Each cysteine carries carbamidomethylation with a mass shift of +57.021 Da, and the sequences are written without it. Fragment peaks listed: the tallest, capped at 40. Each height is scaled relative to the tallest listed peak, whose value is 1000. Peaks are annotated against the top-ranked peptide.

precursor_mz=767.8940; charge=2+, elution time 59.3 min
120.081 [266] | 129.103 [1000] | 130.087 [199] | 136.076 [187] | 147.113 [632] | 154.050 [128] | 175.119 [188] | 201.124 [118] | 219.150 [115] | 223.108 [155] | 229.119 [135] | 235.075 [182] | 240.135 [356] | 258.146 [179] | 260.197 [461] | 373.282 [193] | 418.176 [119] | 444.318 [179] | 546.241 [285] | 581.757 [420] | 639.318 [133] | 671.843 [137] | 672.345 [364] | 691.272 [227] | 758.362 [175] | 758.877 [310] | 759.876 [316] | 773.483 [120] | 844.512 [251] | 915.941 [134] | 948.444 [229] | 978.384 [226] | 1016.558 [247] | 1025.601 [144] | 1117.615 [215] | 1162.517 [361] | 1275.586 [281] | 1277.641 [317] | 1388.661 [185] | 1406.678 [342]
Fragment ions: 147.113 [y1], 260.197 [y2], 373.282 [y3], 444.318 [y4], 773.483 [y7], 844.512 [y8], 1016.558 [y10], 1117.615 [y11], 1277.641 [y12], 639.318 [y12²⁺], 1406.678 [y13], 258.146 [b2], 418.176 [b3], 691.272 [b6], 978.384 [b9], 546.241 [b10²⁺], 1162.517 [b11], 581.757 [b11²⁺], 1275.586 [b12], 1388.661 [b13], 129.103 [y1-H2O], 130.087 [y1-NH3], 240.135 [b2-H2O], 758.877 [precursor-H2O²⁺]
Candidate: KECTGDASEIALLK (near certain)
Elemental formula: C64H111N17O24S; Theoretical neutral mass: 1533.7709 Da; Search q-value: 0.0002

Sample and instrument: Species in the dataset: Caenorhabditis briggsae and Pristionchus pacificus. Sample conditions: material: whole animals (gravid adults); genotype: wild type; treatment: IgG control (rabbit IgG); time: adult; extract: immunoprecipitation. Cleaved with trypsin. Data were collected with HCD fragmentation on Q Exactive Plus.